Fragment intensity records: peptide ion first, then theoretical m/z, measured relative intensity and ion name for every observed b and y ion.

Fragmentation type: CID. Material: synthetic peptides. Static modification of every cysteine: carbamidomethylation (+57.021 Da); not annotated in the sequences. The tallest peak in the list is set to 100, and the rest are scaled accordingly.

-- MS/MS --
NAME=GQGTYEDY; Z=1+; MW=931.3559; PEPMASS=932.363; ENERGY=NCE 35
# M/Z,height,ion
297.1081,3.00,y2
344.1565,3.00,b4
426.1507,4.00,y3
507.2198,16.00,b5
589.2141,24.00,y4
636.2624,26.00,b6
690.2617,8.00,y5
747.2832,47.00,y6
751.2893,100.00,b7
875.3417,2.00,y7

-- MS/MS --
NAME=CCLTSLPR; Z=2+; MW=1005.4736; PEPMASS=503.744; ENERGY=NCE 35
# M/Z,height,ion
175.1190,9.00,y1
236.6475,2.00,y4(2+)
272.1717,45.00,y2
287.1714,2.00,y5(2+)
321.0686,35.01,b2
385.2558,18.99,y3
423.7287,5.00,y7(2+)
434.1526,41.99,b3
472.2878,62.01,y4
535.2003,11.00,b4
573.3355,100.00,y5
622.2324,8.00,b5
686.4196,52.98,y6
735.3164,11.00,b6
832.3692,4.00,b7
846.4502,3.00,y7

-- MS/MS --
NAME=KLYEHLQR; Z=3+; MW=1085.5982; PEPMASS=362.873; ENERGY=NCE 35
# M/Z,height,ion
277.1639,9.09,y4(2+)
303.1775,9.09,y2
336.1792,13.64,b5(2+)
341.6852,4.54,y5(2+)
416.2616,18.18,y3
423.2169,31.81,y6(2+)
479.7589,100.00,y7(2+)

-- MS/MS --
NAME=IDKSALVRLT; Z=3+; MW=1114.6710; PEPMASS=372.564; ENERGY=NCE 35
# M/Z,height,ion
120.0655,2.00,y1
229.1183,5.00,b2
233.1496,2.00,y2
244.6632,17.00,y4(2+)
258.1448,4.00,b5(2+)
301.2052,100.00,y5(2+)
314.6869,30.00,b6(2+)
336.7238,1.00,y6(2+)
357.2133,3.00,b3
364.2211,3.00,b7(2+)
389.2507,36.01,y3
442.2716,10.00,b8(2+)
444.2453,27.00,b4
488.3191,91.99,y4
498.8137,26.00,b9(2+)
501.8008,66.99,y9(2+)
515.2824,22.00,b5
601.4032,7.00,y5
628.3665,13.00,b6
759.4723,3.00,y7

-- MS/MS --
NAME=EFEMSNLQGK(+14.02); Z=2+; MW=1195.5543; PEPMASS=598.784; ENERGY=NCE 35
# M/Z,height,ion
218.1499,27.00,y2
277.1183,6.00,b2
330.6874,2.00,y6(2+)
346.2085,27.00,y3
396.2076,5.00,y7(2+)
406.1609,9.00,b3
459.2926,20.00,y4
460.7289,13.00,y8(2+)
534.2631,2.00,y9(2+)
537.2014,5.00,b4
573.3355,37.01,y5
624.2334,3.00,b5
660.3675,100.00,y6
738.2763,1.00,b6
791.4080,50.98,y7
851.3604,4.00,b7
920.4506,27.00,y8
979.4189,7.00,b8
1036.4404,2.00,b9